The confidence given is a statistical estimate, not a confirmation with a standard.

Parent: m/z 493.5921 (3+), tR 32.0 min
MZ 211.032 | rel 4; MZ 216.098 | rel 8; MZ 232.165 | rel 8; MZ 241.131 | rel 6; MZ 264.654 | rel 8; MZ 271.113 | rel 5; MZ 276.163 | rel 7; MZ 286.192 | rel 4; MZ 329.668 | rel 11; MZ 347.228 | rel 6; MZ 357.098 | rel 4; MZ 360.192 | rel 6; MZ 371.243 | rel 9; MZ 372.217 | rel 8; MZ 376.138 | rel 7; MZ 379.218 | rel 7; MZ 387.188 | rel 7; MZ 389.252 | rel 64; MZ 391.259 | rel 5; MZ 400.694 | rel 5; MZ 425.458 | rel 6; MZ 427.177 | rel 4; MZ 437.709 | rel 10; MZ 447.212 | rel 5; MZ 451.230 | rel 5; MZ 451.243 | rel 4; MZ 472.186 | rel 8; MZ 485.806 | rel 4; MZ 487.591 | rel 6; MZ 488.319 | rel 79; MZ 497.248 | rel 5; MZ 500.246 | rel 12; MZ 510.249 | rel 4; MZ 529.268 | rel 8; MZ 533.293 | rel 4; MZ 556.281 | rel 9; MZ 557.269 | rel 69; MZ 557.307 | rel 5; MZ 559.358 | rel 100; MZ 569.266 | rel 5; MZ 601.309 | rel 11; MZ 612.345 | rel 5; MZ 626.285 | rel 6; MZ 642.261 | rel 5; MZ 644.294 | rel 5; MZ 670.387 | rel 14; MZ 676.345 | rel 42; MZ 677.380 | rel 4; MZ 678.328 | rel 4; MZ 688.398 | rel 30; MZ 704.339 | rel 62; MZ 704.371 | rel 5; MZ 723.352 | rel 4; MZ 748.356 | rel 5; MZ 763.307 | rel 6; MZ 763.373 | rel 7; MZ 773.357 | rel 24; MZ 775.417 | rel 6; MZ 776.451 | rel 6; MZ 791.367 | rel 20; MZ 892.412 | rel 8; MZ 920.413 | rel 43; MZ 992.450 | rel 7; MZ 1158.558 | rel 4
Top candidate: LRDDGFSEAVLTR 99%
Modifications: none | Error: +1.3 ppm | Matched intensity: 70% | Cleavages seen: 8 of 12 | From protein: Xanthine dehydrogenase accessory protein XdhC (CCNA_02700, A0A0H3C9S7) | Location: 281-293 | Measured neutral mass: 1477.754 Da | Stretches of unproven order: L1-D4, T12-R13
What each peak is:
276.163 y2
389.252 y3
488.319 y4
559.358 y5
688.398 y6
500.246 b4
557.269 b5
704.339 b6
791.367 b7
920.413 b8
371.243 y3-H2O
670.387 y6-H2O
379.218 y7-H2O²⁺
773.357 b7-H2O
387.188 b7-H2O²⁺
676.345 a6
763.373 a7
892.412 a8
487.591 prec-H2O³⁺

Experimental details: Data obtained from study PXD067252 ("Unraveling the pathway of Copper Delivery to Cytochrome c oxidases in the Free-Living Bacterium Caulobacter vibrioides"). organism=Caulobacter vibrioides NA1000. Sample details: strain: NA1000; material: whole cells. Peptides were generated by digestion with trypsin. The spectra were recorded on timsTOF Pro.